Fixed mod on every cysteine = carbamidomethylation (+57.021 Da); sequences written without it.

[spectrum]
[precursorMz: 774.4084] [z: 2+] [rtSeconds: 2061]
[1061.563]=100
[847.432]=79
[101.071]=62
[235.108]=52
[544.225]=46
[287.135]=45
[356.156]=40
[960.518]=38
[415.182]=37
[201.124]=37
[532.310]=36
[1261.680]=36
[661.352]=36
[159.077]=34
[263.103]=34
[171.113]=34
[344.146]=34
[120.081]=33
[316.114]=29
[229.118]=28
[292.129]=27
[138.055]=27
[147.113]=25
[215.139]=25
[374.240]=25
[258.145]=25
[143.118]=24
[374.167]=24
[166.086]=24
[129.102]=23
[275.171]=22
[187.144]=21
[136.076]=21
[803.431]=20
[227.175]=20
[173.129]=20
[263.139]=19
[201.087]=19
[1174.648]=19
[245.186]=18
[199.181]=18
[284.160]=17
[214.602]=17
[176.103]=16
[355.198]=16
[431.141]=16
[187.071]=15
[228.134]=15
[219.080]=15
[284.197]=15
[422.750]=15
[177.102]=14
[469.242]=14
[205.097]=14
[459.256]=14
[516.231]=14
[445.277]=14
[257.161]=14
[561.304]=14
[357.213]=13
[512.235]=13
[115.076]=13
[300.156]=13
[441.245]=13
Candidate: TGQSITLWESAVQK (prob. 0.99)
Modified residues: none
Theoretical neutral mass: 1546.7991 Da
Explained intensity: 43%
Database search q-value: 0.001
What each peak is:
  147.11 y1
  275.17 y2
  374.24 y3
  445.28 y4
  532.31 y5
  661.35 y6
  847.43 y7
  960.52 y8
  1061.56 y9
  1174.65 y10
  1261.68 y11
  159.08 b2
  287.14 b3
  374.17 b4
  129.10 y1-H2O
  257.16 y2-H2O
  258.15 y2-NH3
  357.21 y3-NH3
  356.16 b4-H2O
  469.24 b5-H2O
  101.07 immonium Q

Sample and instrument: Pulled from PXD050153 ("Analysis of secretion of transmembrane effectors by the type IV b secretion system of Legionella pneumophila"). Sample: Legionella pneumophila. Proteins were digested with trypsin. Acquisition: HCD on Q Exactive.